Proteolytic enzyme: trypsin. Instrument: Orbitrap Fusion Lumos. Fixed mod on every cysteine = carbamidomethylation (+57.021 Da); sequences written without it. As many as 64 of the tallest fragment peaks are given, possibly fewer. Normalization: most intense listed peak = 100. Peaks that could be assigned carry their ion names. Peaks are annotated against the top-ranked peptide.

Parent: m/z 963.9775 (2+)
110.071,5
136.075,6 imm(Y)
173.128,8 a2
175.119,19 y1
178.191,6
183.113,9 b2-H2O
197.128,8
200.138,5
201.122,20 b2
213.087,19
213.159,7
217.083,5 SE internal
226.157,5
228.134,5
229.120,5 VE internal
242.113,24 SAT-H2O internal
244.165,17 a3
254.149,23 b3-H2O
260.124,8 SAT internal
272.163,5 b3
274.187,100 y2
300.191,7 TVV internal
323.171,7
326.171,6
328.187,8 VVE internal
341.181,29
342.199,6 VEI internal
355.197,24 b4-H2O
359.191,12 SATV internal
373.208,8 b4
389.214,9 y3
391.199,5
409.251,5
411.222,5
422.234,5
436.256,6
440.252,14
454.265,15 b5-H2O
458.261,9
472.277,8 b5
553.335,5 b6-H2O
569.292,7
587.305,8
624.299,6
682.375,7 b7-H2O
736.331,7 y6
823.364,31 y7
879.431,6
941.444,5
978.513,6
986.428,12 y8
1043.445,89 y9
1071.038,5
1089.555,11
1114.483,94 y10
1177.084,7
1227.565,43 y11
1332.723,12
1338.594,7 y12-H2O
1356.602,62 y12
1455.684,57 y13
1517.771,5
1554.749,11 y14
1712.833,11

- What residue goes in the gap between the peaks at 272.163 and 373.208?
  A residue mass of 101.048, that of threonine (T), matches the observed gap of 101.045.

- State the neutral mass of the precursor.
  1925.940 Da; that is (m/z − 1.00728) times 2.

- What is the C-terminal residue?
  Arginine, symbol R.

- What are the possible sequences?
  #1 ISATVVEIAGYSMSEDVR 0.99